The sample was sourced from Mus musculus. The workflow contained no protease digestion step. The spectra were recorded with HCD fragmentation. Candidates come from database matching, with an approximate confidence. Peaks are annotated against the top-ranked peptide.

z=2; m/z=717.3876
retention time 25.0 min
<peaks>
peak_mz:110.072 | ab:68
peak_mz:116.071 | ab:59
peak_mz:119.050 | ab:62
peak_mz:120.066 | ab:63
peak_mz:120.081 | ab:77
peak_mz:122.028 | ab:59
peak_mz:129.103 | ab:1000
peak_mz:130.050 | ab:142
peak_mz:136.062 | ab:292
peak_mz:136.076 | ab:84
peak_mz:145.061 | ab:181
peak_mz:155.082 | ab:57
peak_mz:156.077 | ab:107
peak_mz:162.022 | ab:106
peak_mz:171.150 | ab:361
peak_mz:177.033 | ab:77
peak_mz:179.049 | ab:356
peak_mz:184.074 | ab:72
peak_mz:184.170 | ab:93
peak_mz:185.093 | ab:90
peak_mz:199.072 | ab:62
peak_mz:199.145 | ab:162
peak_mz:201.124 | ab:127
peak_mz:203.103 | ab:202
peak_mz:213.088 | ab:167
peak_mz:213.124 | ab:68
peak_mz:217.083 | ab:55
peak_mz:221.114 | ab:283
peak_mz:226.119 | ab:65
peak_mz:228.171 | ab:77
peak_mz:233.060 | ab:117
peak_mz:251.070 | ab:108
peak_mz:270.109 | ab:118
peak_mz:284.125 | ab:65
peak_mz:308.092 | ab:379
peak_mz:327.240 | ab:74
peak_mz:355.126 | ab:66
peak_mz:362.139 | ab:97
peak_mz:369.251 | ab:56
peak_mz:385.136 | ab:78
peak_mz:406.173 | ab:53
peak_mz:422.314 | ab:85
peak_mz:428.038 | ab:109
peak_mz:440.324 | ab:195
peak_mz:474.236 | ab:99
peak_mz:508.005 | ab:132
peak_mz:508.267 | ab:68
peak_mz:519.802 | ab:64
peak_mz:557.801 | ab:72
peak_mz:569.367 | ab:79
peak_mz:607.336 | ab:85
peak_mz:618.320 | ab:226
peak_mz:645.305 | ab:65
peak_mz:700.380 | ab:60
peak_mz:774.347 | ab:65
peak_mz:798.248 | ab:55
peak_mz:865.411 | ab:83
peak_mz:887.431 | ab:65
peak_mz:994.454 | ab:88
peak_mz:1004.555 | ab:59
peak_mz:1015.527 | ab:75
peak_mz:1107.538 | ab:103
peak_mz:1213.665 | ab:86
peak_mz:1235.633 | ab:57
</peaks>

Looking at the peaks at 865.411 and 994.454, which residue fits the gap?
Observed difference: 129.043. Matching residue: glutamate (E). Residue mass: 129.043.

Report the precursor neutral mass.
By the relation M = (m/z − 1.00728) × 2, M is 1432.761 Da.

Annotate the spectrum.
y1 at 120.066 | a2 at 171.150 | b2 at 199.145 | y2-H2O at 203.103 | y2 at 221.114 | b3 at 327.240 | b4-H2O at 422.314 | b4 at 440.324 | b10++ at 557.801 | b5 at 569.367 | b11++ at 607.336 | y11++ at 618.320 | y8 at 865.411 | y9 at 994.454 | y10 at 1107.538 | b11 at 1213.665 | y11 at 1235.633

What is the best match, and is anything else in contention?
  VVKLEGDNKMVTT 0.99

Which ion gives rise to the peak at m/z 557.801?
m/z 557.801 represents b10++, namely the first 10 residues (VVKLEGDNKM), charge 2+.